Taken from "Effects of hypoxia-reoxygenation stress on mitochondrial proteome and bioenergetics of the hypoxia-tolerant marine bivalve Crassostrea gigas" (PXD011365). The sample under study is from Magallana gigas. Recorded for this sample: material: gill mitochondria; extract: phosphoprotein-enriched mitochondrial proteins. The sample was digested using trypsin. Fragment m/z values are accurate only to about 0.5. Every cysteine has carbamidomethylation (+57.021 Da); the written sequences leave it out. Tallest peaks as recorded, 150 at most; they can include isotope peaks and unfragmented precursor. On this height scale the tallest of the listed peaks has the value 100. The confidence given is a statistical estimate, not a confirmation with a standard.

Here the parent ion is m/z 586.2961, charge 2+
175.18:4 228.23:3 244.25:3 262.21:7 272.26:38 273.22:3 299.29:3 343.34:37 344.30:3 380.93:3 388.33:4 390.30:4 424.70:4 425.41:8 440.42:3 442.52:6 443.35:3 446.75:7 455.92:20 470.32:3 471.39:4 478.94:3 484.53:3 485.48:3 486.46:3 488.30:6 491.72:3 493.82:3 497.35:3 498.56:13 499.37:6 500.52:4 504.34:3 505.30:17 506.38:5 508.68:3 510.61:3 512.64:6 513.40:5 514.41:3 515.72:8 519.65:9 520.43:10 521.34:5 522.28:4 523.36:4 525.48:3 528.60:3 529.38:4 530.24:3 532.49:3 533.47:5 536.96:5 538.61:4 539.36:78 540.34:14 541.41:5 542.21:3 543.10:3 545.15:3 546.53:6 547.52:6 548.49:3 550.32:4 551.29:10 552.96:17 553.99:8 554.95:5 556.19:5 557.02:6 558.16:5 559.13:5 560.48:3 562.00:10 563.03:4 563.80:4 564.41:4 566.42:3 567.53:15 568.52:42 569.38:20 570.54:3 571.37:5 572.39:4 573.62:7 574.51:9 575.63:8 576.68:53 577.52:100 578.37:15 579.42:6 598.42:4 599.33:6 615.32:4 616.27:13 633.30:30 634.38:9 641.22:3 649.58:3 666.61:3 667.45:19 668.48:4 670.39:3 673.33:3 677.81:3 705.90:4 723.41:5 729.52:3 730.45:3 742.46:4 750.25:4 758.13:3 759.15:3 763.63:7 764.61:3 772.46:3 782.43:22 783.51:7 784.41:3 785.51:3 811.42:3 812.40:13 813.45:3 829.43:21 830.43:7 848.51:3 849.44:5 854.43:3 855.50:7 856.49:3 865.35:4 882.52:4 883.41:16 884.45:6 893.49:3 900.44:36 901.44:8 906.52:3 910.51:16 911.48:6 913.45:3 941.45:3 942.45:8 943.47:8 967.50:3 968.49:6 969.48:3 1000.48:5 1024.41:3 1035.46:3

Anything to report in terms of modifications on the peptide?
Modifications to report: none.

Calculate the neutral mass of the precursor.
The value is 1170.578 Da, the product of (m/z − 1.00728) and 2.

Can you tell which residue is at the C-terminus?
Arginine, R.

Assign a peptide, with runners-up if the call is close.
FNQDQPVAPR, almost certain

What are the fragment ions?
175.18 -> y1; 262.21 -> b2; 272.26 -> y2; 343.34 -> y3; 390.30 -> b3; 455.92 -> y8^2+; 488.30 -> b4-NH3; 505.30 -> b4; 506.38 -> b4 M+1; 539.36 -> y5; 540.34 -> y5 M+1; 577.52 -> prec-H2O^2+; 615.32 -> b5-H2O; 616.27 -> b5-NH3; 633.30 -> b5; 634.38 -> b5 M+1; 667.45 -> y6; 668.48 -> y6 M+1; 782.43 -> y7; 783.51 -> y7 M+1; 811.42 -> b7-H2O; 812.40 -> b7-NH3; 813.45 -> b7-NH3 M+1; 829.43 -> b7; 830.43 -> b7 M+1; 883.41 -> b8-NH3; 884.45 -> b8-NH3 M+1; 900.44 -> b8; 901.44 -> b8 M+1; 910.51 -> y8; 911.48 -> y8 M+1

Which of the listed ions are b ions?
b2, b3, b4, b5, b7 and b8.

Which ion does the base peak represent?
Peak m/z 577.52 -> prec-H2O^2+: the whole peptide after loss of water.

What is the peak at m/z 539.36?
m/z 539.36: y5, the last 5 residues (PVAPR), charge 1+.

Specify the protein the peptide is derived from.
Protein YIF1 (A0A8W8HSI7), residues 137 to 146; it is shared, with other genes numbering 2.